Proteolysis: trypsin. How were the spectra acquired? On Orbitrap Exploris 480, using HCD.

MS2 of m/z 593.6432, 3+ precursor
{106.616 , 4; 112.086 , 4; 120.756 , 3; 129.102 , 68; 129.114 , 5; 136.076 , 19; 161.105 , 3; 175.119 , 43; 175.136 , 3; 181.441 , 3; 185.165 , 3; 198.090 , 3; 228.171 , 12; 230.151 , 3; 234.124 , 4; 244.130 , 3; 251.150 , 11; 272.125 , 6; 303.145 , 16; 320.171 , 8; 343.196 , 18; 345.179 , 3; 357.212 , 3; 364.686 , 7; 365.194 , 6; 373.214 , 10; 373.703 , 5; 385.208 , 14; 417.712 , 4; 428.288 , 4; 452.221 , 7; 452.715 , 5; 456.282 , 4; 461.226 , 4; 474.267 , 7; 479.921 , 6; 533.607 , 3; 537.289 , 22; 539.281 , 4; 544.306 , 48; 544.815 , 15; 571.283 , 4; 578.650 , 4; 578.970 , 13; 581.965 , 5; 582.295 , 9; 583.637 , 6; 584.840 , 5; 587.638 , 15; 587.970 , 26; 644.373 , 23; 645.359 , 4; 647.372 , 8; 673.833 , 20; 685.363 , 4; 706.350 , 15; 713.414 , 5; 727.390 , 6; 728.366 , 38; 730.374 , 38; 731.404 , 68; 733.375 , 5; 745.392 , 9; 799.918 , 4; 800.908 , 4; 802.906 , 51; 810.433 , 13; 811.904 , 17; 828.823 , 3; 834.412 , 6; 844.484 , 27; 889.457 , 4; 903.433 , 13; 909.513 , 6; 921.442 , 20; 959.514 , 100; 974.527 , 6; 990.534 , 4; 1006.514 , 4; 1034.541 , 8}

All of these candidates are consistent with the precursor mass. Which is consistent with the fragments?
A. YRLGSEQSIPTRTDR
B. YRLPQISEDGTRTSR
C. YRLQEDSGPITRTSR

Best fit: A

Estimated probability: 99%
Peaks accounted for: 802.91: b14^2; 175.12: y1; 730.37: y13^2; 728.37: y6-NH3; 587.97: parent-NH3^3; 537.29: y9^2; 921.44: b8; 673.83: y12^2; 136.08: imm(Y); 303.15: b2-NH3; 706.35: b6; 587.64: parent-H2O^3; 903.43: b8-H2O; 745.39: y6; 320.17: b2; 1034.54: b9; 452.22: b8-H2O^2; 364.69: y6-NH3^2; 834.41: b7; 727.39: y6-H2O; 129.11: imm(R); 452.72: b8-NH3^2; 799.92: y14-NH3^2; 112.09: imm(R-NH3); 461.23: b8^2; 571.28: internal PTRTD; 417.71: b7^2
Likely also present: VKDISGLTPTR (2+), giving 228.17: b2; 343.20: b3; 456.28: b4; 474.27: y4; 644.37: y6; 713.41: b7; 731.40: y7; 844.48: y8; 959.51: y9